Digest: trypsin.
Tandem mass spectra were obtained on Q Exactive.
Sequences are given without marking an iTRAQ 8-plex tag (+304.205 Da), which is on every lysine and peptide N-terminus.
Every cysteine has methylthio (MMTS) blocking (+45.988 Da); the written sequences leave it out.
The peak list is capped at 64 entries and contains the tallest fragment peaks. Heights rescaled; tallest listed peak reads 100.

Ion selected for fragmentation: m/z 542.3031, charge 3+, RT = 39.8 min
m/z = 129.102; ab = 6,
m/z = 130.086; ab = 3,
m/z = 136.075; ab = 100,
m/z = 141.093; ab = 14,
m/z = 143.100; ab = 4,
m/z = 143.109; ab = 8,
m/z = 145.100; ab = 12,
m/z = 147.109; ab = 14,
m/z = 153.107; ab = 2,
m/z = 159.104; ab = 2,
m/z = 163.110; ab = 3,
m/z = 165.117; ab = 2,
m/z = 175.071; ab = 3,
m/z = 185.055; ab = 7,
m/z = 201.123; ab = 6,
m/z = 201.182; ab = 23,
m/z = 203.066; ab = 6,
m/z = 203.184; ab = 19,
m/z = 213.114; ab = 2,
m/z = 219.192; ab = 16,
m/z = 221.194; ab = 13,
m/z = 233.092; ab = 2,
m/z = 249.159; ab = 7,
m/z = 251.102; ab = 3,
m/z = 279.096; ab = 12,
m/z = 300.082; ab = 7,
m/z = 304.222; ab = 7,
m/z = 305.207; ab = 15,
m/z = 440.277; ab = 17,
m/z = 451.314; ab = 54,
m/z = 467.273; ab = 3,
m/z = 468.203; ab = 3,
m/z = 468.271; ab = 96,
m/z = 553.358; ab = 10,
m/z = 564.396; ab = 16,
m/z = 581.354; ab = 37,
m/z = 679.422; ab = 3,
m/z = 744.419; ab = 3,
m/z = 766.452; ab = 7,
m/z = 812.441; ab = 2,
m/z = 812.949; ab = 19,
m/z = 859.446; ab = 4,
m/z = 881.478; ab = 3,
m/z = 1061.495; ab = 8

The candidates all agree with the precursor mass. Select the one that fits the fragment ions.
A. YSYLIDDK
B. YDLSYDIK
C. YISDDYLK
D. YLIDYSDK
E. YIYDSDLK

Best fit: E
In terms of matched b and y ions, the counts are 2 for A, 5 for B, 5 for C, 3 for D and 10 for E.

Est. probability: 99%
Ion assignments: y1 (451.31), y2 (564.40), y3 (679.42), y4 (766.45), y5 (881.48), b1 (468.27), b2 (581.35), b3 (744.42), b4 (859.45), b6 (1061.50), a1 (440.28), a2 (553.36), prec^2 (812.95), internal DS-28 (175.07), internal DS-18 (185.06), internal DS (203.07), internal YD-28 (251.10), internal YD (279.10), Imm-Y (136.08), intact tag (305.21)